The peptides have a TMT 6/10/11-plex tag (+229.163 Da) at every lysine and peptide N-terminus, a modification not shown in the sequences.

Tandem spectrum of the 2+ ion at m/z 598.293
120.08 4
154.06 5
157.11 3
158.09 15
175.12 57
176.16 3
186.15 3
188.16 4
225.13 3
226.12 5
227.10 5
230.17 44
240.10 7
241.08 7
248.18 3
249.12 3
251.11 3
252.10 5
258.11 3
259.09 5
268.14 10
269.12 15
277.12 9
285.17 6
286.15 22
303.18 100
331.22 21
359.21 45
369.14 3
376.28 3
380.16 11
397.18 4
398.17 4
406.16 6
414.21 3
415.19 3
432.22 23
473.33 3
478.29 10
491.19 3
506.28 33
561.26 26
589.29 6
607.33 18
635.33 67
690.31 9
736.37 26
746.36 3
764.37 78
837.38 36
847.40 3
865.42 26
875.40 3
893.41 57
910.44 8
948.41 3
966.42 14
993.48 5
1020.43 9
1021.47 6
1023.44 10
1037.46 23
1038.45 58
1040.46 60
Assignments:
- y1, 175.12
- y2, 303.18
- y3, 432.22
- y4, 561.26
- y5, 690.31
- y6, 837.38
- b1, 359.21
- b2, 506.28
- b3, 635.33
- b4, 764.37
- b5, 893.41
- b6, 1021.47
- y1-H2O, 157.11
- y1-NH3, 158.09
- y2-H2O, 285.17
- y2-NH3, 286.15
- y3-H2O, 414.21
- y3-NH3, 415.19
- b4-H2O, 746.36
- b5-H2O, 875.40
- a1, 331.22
- a2, 478.29
- a3, 607.33
- a4, 736.37
- a5, 865.42
- a6, 993.48
- precursor-H2O 2+, 589.29
- int EQ-H2O, 240.10
- int EE-H2O, 241.08
- int FE-CO, 249.12
- int EQ, 258.11
- int EE, 259.09
- int FE, 277.12
- int FEE, 406.16
- imm F, 120.08
- intact tag, 230.17
Interpretation: EFEEEQR
Est. probability: 0.99
Competing matches: -
Chemical formula: C48[13C]4H79N12[15N]O19; Calculated monoisotopic mass: 1194.5720 Da; Cleavages seen: 6 of 6; Precursor neutral mass: 1194.571 Da; Order taken from the database: none

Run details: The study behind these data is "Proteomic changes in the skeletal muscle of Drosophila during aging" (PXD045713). This one is from Drosophila melanogaster. Conditions of this sample: run type: fraction series; strain: w1118; material: thorax (skeletal muscle), male; mixed conditions: age 1 week and 8 weeks; fraction: 13. Protein digestion was performed with trypsin. Fragmentation was carried out by HCD, with Orbitrap Fusion as the instrument.